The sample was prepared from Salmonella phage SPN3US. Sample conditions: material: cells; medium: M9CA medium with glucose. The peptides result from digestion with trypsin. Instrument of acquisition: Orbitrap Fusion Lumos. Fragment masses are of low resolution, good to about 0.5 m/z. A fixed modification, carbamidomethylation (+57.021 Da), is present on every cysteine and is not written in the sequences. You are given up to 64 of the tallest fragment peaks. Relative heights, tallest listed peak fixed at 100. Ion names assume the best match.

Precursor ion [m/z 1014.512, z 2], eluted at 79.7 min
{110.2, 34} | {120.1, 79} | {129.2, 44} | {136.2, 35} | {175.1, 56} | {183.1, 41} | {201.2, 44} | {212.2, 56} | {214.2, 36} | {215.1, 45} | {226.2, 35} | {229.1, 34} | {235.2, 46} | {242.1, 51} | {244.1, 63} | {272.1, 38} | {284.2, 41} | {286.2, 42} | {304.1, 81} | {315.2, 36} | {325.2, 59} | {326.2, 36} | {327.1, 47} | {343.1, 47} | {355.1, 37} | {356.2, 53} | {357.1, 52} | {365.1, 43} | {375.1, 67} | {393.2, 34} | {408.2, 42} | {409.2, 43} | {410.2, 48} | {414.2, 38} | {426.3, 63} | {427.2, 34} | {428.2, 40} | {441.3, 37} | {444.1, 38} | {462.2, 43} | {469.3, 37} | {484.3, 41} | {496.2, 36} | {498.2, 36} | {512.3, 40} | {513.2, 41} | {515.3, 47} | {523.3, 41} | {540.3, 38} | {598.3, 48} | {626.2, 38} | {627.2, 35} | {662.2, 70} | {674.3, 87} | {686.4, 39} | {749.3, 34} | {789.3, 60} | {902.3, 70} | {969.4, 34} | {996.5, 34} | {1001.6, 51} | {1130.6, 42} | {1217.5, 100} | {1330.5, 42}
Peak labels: 175.1: y1 | 235.2: b2 | 304.1: y2 | 375.1: b4-18 | 393.2: b4 | 540.3: b5 | 674.3: y5 | 789.3: y6 | 902.3: y7 | 1001.6: y8 | 1130.6: y9 | 1217.5: y10 | 1330.5: y11
Candidate peptides:
1. FSSAFSALSEVLDNQKER - 99%
PTMs: none
Elemental formula: C88H138N24O31
Bond coverage: 12 of 17
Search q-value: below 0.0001
Measured neutral mass: 2027.009 Da